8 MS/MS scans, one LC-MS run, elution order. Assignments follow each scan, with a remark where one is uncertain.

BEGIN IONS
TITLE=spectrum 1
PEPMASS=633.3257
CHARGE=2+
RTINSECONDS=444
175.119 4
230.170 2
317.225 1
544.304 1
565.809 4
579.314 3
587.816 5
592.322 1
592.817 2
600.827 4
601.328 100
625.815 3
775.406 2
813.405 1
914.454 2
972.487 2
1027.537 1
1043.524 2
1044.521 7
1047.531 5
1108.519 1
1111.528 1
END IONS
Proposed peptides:
* [TMT6plex]-GGM[Oxidation]GNTNTLR	60%
Fragment assignments: y1 (175.119), y7 (775.406), b7-CH4SO (813.405), b8-CH4SO (914.454), b9-CH4SO (1027.537), precursor-CH4SO²⁺ (601.328), tag ion (230.170)

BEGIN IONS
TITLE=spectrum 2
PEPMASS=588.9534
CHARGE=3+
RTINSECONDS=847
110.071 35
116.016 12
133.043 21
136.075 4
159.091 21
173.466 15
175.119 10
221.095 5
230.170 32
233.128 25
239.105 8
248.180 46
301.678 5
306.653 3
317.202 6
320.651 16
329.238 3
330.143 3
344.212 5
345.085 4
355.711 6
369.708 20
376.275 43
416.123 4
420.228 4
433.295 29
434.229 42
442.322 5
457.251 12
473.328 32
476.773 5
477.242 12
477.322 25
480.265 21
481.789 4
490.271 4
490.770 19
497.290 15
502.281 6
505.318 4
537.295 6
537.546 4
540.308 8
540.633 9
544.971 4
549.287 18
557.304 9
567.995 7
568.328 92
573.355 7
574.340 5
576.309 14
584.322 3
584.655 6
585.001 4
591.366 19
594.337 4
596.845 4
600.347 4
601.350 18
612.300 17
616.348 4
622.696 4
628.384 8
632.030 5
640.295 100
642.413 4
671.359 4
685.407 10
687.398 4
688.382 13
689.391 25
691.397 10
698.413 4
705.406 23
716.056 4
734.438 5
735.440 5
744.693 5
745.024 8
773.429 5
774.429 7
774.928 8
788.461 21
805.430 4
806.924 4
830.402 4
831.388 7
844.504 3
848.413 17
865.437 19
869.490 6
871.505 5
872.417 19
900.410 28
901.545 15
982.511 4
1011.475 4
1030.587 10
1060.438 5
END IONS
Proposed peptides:
* [TMT6plex]-SYC[Carbamidomethyl]PYC[Carbamidomethyl]NNTK[TMT6plex]	99%
Mass error: +0.4 ppm
Fragment assignments: y1 (376.275), y2 (477.322), y3 (591.366), y4 (705.406), y5 (865.437), b1 (317.202), b2 (480.265), b3 (640.295), b5 (900.410), b6 (1060.438), y3-H2O (573.355), y3-NH3 (574.340), y4-H2O (687.398), y4-NH3 (688.382), y5-NH3 (848.413), y6-NH3 (1011.475), a3 (612.300), a5 (872.417), immonium C(cam) (133.043), immonium Y (136.075), tag ion (230.170)

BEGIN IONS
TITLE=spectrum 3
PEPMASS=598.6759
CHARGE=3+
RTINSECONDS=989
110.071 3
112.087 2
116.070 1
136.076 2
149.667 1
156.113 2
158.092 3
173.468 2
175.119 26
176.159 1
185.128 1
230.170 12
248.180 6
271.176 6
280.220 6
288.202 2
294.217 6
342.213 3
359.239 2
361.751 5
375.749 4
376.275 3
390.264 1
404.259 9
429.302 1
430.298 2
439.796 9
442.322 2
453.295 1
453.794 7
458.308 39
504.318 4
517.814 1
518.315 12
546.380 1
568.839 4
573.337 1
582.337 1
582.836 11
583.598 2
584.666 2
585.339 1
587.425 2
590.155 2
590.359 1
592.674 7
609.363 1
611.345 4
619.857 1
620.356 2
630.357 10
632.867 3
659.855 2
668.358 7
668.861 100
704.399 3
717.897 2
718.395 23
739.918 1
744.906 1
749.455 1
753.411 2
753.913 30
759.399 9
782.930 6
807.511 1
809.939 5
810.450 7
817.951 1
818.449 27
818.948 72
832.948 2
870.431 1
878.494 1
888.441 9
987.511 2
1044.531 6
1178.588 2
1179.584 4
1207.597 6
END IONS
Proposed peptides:
* [TMT6plex]-K[TMT6plex]YGVEEGDVALR	99%
Mass error: -1.7 ppm
Fragment assignments: y1 (175.119), y2 (288.202), y3 (359.239), y4 (458.308), y5 (573.337), y6 (630.357), y7 (759.399), y8 (888.441), y9 (987.511), y10 (1044.531), y11 (1207.597), b1 (587.425), b1²⁺ (294.217), b2²⁺ (375.749), b3 (807.511), b3²⁺ (404.259), b4²⁺ (453.794), b5²⁺ (518.315), b6²⁺ (582.836), b7²⁺ (611.345), b8²⁺ (668.861), b9²⁺ (718.395), b10²⁺ (753.913), b11²⁺ (810.450), y1-NH3 (158.092), y2-NH3 (271.176), y3-NH3 (342.213), y8-H2O (870.431), b8-H2O²⁺ (659.855), b10-H2O²⁺ (744.906), precursor-H2O³⁺ (592.674), int(AL) (185.128), immonium R-NH3 (112.087), immonium Y (136.076), tag ion (230.170)

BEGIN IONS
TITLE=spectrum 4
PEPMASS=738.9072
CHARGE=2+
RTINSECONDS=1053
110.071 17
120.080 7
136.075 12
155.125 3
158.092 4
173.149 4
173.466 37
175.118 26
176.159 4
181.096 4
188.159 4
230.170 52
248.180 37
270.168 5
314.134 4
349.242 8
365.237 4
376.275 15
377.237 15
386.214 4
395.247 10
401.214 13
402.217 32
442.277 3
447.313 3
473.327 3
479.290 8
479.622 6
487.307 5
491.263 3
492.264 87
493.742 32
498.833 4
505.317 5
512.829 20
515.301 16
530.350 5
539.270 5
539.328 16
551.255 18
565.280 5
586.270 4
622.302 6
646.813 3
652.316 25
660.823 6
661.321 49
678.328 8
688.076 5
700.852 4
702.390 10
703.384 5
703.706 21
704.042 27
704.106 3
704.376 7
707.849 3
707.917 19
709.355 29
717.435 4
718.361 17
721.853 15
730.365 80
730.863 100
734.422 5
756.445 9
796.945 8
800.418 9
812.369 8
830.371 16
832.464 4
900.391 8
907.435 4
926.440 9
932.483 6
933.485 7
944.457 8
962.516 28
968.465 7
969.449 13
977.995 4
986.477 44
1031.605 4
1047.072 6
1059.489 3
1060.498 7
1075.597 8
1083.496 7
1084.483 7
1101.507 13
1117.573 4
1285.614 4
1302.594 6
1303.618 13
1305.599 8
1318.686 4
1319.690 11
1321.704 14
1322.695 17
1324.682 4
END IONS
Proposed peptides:
* [TMT6plex]-GDIPMSAAEK[TMT6plex]	90%
Mass error: -4.1 ppm
Fragment assignments: y1 (376.275), y2 (505.317), y5 (734.422), y7 (962.516), y8 (1075.597), b2 (402.217), b3 (515.301), a3 (487.307), tag ion (230.170)

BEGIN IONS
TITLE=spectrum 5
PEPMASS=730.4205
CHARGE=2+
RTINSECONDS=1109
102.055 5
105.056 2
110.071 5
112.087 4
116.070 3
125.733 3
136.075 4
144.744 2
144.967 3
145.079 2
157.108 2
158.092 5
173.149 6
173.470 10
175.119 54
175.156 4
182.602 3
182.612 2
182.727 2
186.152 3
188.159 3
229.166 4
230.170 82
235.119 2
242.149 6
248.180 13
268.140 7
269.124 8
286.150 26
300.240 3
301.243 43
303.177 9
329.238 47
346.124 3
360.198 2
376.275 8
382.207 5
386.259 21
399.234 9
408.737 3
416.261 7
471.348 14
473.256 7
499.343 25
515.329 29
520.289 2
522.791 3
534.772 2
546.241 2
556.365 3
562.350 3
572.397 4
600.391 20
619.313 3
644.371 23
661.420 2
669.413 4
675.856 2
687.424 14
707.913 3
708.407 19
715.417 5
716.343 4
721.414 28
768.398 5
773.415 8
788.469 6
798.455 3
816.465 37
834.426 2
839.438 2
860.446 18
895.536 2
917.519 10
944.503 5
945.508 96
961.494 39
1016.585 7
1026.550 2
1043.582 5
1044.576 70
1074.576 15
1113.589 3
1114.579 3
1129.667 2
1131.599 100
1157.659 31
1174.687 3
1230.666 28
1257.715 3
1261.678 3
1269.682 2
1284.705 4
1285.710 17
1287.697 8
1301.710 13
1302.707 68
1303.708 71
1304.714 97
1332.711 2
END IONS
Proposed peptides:
* [TMT6plex]-VGLTSEEVIQR	99%
Mass error: +1.3 ppm
Fragment assignments: y1 (175.119), y2 (303.177), y3 (416.261), y4 (515.329), y5 (644.371), y6 (773.415), y7 (860.446), y8 (961.494), y9 (1074.576), y10 (1131.599), b1 (329.238), b2 (386.259), b3 (499.343), b4 (600.391), b5 (687.424), b6 (816.465), b7 (945.508), b8 (1044.576), b9 (1157.659), b10 (1285.710), y1-H2O (157.108), y1-NH3 (158.092), y2-NH3 (286.150), y3-NH3 (399.234), y10-H2O (1113.589), y10-NH3 (1114.579), b5-H2O (669.413), b6-H2O (798.455), a1 (301.243), a3 (471.348), a4 (572.397), a6 (788.469), a7 (917.519), a8 (1016.585), a9 (1129.667), a10 (1257.715), precursor-H2O²⁺ (721.414), int(IQ) (242.149), int(SEE) (346.124), immonium E (102.055), immonium R-NH3 (112.087), tag ion (230.170)

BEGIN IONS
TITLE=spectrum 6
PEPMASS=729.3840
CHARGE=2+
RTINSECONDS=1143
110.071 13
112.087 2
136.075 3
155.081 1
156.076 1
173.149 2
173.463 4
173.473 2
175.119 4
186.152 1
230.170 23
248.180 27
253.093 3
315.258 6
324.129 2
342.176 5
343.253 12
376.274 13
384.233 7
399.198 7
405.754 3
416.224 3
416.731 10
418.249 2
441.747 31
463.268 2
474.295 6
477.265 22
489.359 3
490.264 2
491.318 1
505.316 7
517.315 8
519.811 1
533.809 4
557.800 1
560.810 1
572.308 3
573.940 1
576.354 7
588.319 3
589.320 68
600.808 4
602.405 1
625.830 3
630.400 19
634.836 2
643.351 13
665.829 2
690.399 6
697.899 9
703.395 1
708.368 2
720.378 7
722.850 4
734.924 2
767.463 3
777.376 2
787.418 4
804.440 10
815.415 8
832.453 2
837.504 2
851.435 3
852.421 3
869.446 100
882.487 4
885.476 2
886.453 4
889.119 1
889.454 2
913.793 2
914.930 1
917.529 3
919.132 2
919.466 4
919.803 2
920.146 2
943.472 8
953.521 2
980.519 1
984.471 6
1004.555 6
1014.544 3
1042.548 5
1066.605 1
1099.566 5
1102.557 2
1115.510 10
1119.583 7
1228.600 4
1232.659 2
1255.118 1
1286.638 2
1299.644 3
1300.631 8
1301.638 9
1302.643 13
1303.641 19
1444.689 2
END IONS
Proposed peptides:
* [TMT6plex]-LMDPEAGVGPSR	99%
Mass error: -0.9 ppm
Fragment assignments: y1 (175.119), y4 (416.224), y6 (572.308), y7 (643.351), y9 (869.446), y10 (984.471), y11 (1115.510), b1 (343.253), b2 (474.295), b3 (589.320), b5 (815.415), b6 (886.453), b7 (943.472), b8 (1042.548), b9 (1099.566), y3-NH3 (342.176), y4-NH3 (399.198), y9-H2O (851.435), y9-NH3 (852.421), a1 (315.258), a5 (787.418), a8 (1014.544), precursor-H2O²⁺ (720.378), int(GP) (155.081), immonium R-NH3 (112.087), tag ion (230.170)

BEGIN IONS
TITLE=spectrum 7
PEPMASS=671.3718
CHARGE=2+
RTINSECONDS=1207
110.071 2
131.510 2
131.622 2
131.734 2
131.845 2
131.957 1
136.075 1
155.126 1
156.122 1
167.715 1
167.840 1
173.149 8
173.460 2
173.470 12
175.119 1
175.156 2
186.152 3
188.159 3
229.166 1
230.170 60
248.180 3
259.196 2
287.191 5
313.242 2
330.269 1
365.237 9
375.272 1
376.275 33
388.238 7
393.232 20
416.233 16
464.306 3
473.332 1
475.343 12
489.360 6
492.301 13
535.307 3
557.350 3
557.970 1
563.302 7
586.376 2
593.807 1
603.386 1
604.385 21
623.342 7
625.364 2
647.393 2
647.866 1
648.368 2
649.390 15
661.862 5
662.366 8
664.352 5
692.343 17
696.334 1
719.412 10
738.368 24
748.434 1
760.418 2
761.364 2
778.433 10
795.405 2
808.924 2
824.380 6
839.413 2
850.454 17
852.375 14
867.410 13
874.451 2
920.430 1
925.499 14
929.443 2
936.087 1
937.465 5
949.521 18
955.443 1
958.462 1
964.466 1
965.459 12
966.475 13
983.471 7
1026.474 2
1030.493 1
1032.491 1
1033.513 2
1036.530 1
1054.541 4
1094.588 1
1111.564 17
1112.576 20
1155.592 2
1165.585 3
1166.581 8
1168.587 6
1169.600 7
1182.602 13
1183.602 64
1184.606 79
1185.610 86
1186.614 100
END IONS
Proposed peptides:
* [TMT6plex]-YVMDEVK[TMT6plex]	90%
Mass error: -9.3 ppm
Fragment assignments: y1 (376.275), y2 (475.343), y3 (604.385), y4 (719.412), y5 (850.454), y6 (949.521), b1 (393.232), b2 (492.301), b3 (623.342), b4 (738.368), b5 (867.410), b6 (966.475), y3-H2O (586.376), a1 (365.237), a2 (464.306), a5 (839.413), precursor-H2O²⁺ (662.366), immonium Y (136.075), tag ion (230.170)

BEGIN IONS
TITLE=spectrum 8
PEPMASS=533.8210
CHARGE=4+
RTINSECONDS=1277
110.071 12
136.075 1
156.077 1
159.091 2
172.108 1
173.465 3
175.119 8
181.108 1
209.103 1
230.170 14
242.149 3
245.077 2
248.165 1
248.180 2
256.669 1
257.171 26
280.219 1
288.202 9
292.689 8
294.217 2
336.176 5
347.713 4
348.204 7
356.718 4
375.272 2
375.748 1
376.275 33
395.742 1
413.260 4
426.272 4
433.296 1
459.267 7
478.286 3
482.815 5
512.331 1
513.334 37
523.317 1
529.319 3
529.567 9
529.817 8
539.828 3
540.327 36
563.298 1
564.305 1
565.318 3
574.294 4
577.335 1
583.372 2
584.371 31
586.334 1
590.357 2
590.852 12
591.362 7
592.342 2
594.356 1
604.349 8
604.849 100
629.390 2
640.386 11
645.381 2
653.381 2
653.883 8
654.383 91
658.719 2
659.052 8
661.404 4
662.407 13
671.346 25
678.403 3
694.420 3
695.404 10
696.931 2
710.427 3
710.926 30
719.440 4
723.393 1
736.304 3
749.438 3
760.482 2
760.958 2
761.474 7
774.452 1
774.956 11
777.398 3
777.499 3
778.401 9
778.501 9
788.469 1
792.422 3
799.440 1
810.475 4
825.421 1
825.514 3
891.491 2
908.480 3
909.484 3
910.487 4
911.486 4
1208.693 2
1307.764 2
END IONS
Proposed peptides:
* [TMT6plex]-K[TMT6plex]YTIDEVIQAHK[TMT6plex]	99%
Mass error: -2.8 ppm
Fragment assignments: y1 (376.275), y2 (513.334), y2²⁺ (257.171), y3 (584.371), y3²⁺ (292.689), y4²⁺ (356.718), y5 (825.514), y5²⁺ (413.260), b1²⁺ (294.217), b2²⁺ (375.748), b3²⁺ (426.272), b4²⁺ (482.815), b5²⁺ (540.327), b6 (1208.693), b6²⁺ (604.849), b7 (1307.764), b7²⁺ (654.383), b8²⁺ (710.926), b9²⁺ (774.956), b10²⁺ (810.475), b11³⁺ (586.334), y4-H2O (694.420), y4-NH3 (695.404), y4-NH3²⁺ (348.204), b7-H2O²⁺ (645.381), precursor-H2O⁴⁺ (529.319), precursor-NH3⁴⁺ (529.567), int(AH-CO) (181.108), int(AH) (209.103), int(IQ) (242.149), int(DE) (245.077), immonium H (110.071), immonium Y (136.075), tag ion (230.170), precursor-NH3⁴⁺+i (529.817)

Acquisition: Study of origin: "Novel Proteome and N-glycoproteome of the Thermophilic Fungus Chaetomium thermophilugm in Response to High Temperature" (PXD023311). Taxon: Thermochaetoides thermophila. Sample details: strain: CGMCC 3.17990; material: mycelium; medium: CCM medium; time: 3 days growth; temperature: 30, 50 and 55 °C mixed in one TMT set; fraction: 13. The digestion used trypsin. Run on Q Exactive Plus, fragmented with HCD.